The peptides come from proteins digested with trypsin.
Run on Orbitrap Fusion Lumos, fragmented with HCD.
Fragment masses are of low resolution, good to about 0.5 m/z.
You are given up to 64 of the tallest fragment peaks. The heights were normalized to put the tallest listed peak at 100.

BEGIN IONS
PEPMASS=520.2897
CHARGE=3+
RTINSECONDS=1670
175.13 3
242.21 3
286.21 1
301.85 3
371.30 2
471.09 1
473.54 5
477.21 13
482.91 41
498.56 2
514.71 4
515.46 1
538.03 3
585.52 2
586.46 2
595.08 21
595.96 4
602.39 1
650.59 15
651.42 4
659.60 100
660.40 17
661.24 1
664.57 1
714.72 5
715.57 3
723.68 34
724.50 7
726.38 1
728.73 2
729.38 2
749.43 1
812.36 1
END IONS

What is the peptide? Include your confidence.
1) IKENETLESALRR (prob. 99%)

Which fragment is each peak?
[(175.13, "y1"), (242.21, "b2"), (301.85, "y5^2+"), (473.54, "y8^2+"), (482.91, "y12^3+"), (538.03, "y9^2+"), (595.08, "y10^2+"), (650.59, "y11-18^2+"), (659.60, "y11^2+"), (723.68, "y12^2+")]

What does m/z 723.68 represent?
The peak at m/z 723.68 is the ion y12^2+, which here means the last 12 residues (KENETLESALRR), charge 2+.

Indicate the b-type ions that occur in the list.
b2.

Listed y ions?
y1, y5, y8, y9, y10, y11 and y12.

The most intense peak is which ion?
m/z 659.60 is due to y11^2+, that is, the last 11 residues (ENETLESALRR), charge 2+.